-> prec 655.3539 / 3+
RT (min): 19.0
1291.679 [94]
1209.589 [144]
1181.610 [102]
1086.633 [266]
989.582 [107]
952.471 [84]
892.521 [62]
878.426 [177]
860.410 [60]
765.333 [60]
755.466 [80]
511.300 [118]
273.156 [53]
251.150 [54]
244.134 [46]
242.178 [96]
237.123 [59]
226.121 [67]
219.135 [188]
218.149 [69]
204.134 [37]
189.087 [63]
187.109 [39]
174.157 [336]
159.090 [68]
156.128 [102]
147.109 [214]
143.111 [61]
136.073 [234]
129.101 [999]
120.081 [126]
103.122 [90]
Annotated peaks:
218.149  y2
755.466  y7
892.521  y8
989.582  y9
1086.633  y10
765.333  b6
878.426  b7
1209.589  b10
129.101  y1-H2O
860.410  b7-H2O
237.123  a2
136.073  imm(Y)
Candidate: YTNKEELPPHVPVEIAK - 90%
Modified residues: none
Formula: C90H142N22O27
Error: -0.8 ppm
Intensity explained: 53%
Bonds covered: 6 of 16
Measured neutral mass: 1963.040 Da

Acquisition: The proteins were cleaved with trypsin.